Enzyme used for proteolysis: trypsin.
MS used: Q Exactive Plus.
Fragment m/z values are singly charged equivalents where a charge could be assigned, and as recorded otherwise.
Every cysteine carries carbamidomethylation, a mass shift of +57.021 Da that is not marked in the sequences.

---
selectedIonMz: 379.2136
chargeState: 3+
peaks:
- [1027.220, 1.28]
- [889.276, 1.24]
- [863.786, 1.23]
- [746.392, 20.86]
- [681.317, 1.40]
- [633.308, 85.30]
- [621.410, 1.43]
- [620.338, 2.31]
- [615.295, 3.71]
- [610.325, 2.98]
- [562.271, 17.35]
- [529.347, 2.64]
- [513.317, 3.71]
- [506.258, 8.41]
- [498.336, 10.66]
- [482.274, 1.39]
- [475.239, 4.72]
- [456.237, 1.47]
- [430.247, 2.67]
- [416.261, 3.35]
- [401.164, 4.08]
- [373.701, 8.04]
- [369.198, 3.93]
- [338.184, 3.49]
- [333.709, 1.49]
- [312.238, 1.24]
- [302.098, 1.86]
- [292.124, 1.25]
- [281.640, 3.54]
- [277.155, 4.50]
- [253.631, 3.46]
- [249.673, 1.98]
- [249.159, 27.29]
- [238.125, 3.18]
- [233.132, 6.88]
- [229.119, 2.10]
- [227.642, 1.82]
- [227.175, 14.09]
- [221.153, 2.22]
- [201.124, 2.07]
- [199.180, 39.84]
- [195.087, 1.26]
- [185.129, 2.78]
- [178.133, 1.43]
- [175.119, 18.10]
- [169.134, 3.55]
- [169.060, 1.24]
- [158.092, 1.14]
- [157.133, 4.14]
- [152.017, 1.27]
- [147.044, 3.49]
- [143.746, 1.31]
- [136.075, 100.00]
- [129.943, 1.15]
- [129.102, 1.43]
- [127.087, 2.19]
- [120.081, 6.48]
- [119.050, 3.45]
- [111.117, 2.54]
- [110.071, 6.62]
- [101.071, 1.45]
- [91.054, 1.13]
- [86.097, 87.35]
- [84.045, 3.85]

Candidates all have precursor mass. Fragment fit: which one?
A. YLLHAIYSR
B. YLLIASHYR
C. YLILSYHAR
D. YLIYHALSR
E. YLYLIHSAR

Answer: B (YLLIASHYR). Matched b and y fragment ions: 5 for A, 11 for B, 6 for C, 5 for D and 3 for E.

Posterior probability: 0.99
Labelled peaks:
86.097	L/I immonium
110.071	H immonium
136.075	Y immonium
157.133	internal IA-CO
158.092	y1-NH3+
175.119	y1+
185.129	internal IA
199.180	internal LL-CO
227.175	internal LL
238.125	y3++
249.159	a2+
277.155	b2+
281.640	y4++
338.184	y2+
373.701	y6++
430.247	y7++
475.239	y3+
562.271	y4+
615.295	y5-H2O+
633.308	y5+
746.392	y6+